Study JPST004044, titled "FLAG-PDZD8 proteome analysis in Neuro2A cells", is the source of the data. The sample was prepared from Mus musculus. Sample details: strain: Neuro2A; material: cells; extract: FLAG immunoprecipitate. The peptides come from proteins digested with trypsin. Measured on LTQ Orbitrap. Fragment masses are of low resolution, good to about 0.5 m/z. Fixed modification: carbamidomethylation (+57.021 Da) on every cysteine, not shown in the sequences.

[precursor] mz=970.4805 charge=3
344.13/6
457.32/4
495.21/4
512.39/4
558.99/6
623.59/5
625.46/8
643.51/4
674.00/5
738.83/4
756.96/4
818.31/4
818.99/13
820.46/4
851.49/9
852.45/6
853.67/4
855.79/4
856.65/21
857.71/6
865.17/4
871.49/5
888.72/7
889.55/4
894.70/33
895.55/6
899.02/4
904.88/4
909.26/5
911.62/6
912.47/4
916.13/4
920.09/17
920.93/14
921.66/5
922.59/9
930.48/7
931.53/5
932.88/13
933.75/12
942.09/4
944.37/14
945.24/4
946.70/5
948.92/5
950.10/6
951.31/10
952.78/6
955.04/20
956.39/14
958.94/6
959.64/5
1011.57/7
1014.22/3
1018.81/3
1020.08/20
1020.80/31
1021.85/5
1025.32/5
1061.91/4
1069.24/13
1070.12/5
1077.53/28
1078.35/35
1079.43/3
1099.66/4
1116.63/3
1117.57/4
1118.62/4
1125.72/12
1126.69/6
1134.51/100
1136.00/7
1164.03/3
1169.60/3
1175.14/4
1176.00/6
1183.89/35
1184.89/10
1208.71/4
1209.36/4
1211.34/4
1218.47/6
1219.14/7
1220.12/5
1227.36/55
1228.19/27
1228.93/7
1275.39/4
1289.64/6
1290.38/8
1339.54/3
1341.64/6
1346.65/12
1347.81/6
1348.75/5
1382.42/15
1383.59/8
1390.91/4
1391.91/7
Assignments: 956.39 y8; 1116.63 y9 +C; 1346.65 y11 +TE; 851.49 y14^2 +NQL; 920.09 y15^2 +H; 1020.08 y17^2 +LS; 1077.53 y18^2 +D; 1134.51 y19^2 +L; 1183.89 y20^2 +V; 1227.36 y21^2 +S; 894.70 y23^3 +DL; 932.88 y24^3 +D; 344.13 b3 +LDD; 457.32 b4 +L; 871.49 b8; 1208.71 b11 +LSH; 1382.42 b24^2; 1347.81 y11 iso1
Call: LDDLSVLDLSHNQLTECPRELENAK
Est. probability: 0.99
Modified residues: only the fixed ones; Molecular formula: C122H201N35O45S; Monoisotopic mass: 2908.4237 Da; Share of listed intensity explained: 40%; Bonds covered: 14 of 24; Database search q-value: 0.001; Protein's organism: Mus musculus; Order not shown by the fragments: L9-S10, N12-L14, T15-E16, P18-A24